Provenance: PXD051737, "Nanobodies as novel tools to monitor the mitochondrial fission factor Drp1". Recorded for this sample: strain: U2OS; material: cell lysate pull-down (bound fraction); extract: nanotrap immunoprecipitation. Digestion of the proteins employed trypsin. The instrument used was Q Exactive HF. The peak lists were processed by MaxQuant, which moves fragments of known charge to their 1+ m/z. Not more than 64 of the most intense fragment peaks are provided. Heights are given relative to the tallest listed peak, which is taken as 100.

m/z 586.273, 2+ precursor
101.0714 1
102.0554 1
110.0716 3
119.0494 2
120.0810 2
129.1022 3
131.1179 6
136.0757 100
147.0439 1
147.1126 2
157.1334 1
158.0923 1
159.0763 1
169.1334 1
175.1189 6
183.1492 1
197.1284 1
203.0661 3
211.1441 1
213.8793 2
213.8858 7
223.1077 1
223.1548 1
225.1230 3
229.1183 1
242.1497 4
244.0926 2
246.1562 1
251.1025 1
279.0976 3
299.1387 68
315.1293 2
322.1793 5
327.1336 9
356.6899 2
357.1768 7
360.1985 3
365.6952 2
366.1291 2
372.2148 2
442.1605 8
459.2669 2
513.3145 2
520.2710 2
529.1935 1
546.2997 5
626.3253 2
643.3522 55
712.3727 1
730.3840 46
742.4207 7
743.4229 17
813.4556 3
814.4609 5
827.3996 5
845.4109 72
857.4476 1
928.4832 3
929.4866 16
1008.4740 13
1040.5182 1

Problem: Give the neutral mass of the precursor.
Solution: 1170.531 Da, where the mass equals 2 times (m/z − 1.00728).

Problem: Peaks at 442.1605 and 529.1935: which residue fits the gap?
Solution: The difference is 87.0330, which corresponds to serine (S), residue mass 87.0320.

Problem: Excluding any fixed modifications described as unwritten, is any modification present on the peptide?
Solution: The answer is no.

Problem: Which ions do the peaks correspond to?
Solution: y1 (175.1189), y2 (246.1562), y3 (360.1985), y4 (459.2669), y5 (546.2997), y6 (643.3522), y6^2+ (322.1793), y7 (730.3840), y7^2+ (365.6952), y8 (845.4109), y9 (1008.4740), b2 (327.1336), b3 (442.1605), b4 (529.1935), y1-NH3 (158.0923), y6-NH3 (626.3253), y7-H2O (712.3727), y7-H2O^2+ (356.6899), y8-H2O (827.3996), a2 (299.1387), internal DS (203.0661), internal YD-CO (251.1025), internal YD (279.0976), internal YDS (366.1291), Y immonium (136.0757)

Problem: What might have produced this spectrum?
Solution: YYDSPSVNAR - confident, 99%

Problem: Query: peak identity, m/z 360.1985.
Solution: Ion y3 is the peak at m/z 360.1985: the last 3 residues (NAR), charge 1+.